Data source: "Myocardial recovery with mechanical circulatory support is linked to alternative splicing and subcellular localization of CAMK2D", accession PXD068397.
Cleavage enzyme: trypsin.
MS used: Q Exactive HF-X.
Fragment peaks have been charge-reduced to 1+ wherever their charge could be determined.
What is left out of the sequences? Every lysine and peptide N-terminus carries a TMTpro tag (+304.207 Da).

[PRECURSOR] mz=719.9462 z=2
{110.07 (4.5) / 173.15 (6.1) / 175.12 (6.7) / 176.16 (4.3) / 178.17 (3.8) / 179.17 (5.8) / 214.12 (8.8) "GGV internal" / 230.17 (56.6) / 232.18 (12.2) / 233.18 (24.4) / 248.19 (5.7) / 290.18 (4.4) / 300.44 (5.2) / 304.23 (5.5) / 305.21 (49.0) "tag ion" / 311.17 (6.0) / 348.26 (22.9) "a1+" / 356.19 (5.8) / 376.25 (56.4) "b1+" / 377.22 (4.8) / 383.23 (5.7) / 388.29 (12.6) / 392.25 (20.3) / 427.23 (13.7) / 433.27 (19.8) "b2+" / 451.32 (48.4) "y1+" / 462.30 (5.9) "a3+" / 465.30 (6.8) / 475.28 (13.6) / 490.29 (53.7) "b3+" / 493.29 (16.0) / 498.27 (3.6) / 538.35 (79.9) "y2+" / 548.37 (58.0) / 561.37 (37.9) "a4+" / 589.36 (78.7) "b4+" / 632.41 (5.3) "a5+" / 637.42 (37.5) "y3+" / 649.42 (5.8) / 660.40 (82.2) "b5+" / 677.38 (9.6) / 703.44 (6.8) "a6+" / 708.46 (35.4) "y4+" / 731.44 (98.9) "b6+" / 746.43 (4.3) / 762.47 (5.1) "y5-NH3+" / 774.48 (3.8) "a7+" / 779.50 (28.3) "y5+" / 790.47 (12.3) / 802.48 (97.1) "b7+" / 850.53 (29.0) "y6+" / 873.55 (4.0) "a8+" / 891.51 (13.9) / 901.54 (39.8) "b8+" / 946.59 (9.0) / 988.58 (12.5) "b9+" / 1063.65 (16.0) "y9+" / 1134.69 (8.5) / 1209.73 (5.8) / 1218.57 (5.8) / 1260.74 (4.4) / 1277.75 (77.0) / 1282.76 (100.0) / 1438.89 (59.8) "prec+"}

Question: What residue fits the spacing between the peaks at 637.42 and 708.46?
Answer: The match is alanine (A): gap 71.04, residue mass 71.04.

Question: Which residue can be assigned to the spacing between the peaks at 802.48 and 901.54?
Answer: That is a gap of 99.06, so it matches valine (V) (residue mass 99.07).

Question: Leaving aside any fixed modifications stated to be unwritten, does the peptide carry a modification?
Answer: No, there is none to report.

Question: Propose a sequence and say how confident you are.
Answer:
  AGGVAAAVSK - confident

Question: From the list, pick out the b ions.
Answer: b1, b2, b3, b4, b5, b6, b7, b8 and b9.

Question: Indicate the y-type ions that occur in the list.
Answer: y1, y2, y3, y4, y5, y6 and y9.

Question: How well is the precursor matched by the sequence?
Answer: A theoretical m/z of 719.9473 puts the error at -1.5 ppm.

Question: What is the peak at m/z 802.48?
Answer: m/z 802.48 is assigned as b7+, that is, the first 7 residues (AGGVAAA), charge 1+.